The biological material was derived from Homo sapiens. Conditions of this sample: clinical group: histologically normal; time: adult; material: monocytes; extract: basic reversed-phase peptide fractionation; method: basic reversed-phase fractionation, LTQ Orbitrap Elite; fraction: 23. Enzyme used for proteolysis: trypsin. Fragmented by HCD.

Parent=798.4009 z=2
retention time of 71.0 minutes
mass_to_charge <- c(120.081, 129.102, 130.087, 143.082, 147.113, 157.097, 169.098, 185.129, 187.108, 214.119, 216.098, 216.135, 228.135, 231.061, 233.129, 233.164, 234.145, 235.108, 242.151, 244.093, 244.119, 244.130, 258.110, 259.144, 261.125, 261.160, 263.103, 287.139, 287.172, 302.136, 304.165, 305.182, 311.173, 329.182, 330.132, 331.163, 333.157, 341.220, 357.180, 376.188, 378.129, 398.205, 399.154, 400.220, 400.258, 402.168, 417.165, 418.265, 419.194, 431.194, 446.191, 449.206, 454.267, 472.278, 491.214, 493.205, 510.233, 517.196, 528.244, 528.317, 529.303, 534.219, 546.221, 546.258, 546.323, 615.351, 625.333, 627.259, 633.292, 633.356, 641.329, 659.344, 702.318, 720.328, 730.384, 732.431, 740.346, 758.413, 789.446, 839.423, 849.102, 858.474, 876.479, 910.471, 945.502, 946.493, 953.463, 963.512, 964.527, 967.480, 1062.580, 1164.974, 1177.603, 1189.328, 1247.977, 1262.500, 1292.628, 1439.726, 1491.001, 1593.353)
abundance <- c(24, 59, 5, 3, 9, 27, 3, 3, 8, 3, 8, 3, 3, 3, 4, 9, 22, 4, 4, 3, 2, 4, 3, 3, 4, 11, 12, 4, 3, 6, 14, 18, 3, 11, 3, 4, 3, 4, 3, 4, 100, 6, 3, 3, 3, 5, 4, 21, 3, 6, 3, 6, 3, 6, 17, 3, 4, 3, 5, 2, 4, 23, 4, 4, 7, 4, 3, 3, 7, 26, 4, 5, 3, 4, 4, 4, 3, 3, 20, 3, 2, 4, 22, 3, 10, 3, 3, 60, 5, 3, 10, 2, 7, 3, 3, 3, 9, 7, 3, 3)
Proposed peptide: [+43.0058]-IFDDVSSGVSQLASK - high
Elemental formula: C68H110N18O26 | Mass error: +2.1 ppm | Cleavages seen: 14 of 14 | Protein's organism: Homo sapiens | Precursor neutral mass: 1594.787 Da | Order taken from the database: none
Fragment annotation: 120.081 is Imm-F; 129.102 is a1; 130.087 is y1-NH3; 147.113 is y1; 157.097 is b1; 169.098 is internal VS-H2O; 185.129 is internal LA; 187.108 is internal VS; 216.098 is internal SQ; 216.135 is y2-H2O; 231.061 is internal DD; 234.145 is y2; 235.108 is internal FD-CO; 242.151 is internal QL; 244.130 is internal SGV; 263.103 is internal FD; 287.172 is y3-H2O; 302.136 is internal DVS; 304.165 is b2; 305.182 is y3; 311.173 is internal SQL-H2O; 329.182 is internal SQL; 330.132 is internal DDV; 331.163 is internal VSSG; 378.129 is internal FDD; 400.220 is internal SQLA; 400.258 is y4-H2O; 417.165 is internal DDVS; 418.265 is y4; 419.194 is b3; 528.317 is y5-H2O; 529.303 is y5-NH3; 534.219 is b4; 546.323 is y5; 615.351 is y6-H2O; 633.292 is b5; 633.356 is y6; 702.318 is b6-H2O; 720.328 is b6; 732.431 is y7; 789.446 is y8; 858.474 is y9-H2O; 876.479 is y9; 945.502 is y10-H2O; 946.493 is y10-NH3; 963.512 is y10; 1062.580 is y11; 1177.603 is y12; 1292.628 is y13